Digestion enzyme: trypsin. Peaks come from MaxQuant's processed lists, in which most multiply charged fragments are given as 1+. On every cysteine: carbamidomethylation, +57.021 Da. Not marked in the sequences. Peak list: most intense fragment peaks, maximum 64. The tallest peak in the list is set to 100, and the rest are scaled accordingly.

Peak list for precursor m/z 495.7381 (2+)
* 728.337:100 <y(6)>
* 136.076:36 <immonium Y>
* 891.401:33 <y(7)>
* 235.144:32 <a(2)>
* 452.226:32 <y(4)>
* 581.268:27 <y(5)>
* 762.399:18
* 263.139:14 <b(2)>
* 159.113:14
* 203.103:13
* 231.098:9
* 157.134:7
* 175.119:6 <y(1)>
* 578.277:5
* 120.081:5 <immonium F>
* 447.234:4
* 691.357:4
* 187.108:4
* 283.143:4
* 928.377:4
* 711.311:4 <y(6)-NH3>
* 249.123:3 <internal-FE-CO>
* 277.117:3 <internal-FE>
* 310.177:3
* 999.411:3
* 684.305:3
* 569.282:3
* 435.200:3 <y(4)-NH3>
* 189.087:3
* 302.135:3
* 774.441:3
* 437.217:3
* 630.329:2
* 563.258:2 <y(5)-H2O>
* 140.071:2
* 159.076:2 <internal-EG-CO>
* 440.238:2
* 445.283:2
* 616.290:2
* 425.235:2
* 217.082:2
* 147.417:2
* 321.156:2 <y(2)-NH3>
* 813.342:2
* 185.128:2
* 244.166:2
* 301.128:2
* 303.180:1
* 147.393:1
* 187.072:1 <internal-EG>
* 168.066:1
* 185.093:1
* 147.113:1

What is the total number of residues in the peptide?
Length: 8 residues.

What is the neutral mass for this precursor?
Applying (m/z − 1.00728) × 2 yields 989.462 Da.

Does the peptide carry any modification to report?
No modification to report.

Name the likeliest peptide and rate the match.
VYFEGGYR (0.99)

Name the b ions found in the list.
b2.

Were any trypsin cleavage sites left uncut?
Count: 0.